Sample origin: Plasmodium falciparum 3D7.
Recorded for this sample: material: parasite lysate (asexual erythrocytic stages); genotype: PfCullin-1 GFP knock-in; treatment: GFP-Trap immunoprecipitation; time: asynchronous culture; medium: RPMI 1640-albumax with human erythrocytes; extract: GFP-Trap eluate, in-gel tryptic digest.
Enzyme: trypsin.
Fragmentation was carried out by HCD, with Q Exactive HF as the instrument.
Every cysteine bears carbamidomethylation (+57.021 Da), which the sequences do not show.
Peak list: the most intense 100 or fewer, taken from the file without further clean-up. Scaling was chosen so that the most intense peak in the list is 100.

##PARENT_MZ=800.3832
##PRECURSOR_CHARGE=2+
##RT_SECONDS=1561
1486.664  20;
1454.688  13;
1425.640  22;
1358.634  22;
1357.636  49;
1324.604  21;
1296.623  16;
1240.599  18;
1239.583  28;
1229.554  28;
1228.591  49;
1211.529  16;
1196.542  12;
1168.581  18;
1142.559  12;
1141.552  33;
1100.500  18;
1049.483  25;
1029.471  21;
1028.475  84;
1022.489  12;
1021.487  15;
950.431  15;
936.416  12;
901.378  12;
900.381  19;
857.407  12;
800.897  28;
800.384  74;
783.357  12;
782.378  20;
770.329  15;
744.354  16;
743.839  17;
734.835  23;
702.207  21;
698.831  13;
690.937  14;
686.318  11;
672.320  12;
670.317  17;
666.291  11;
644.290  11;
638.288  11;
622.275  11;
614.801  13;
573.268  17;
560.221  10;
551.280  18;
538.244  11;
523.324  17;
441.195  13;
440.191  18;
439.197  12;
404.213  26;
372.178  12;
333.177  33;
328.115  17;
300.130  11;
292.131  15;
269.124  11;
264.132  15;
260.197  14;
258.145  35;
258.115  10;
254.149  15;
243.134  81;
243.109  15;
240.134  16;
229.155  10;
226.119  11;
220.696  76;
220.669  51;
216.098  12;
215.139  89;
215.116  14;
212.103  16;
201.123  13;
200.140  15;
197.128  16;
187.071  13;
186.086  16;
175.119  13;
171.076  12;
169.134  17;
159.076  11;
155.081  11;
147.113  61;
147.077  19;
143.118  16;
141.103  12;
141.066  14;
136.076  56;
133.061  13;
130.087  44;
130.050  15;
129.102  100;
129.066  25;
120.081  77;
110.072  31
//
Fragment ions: none
Sequence: not identified
Observed mass: 1598.752 Da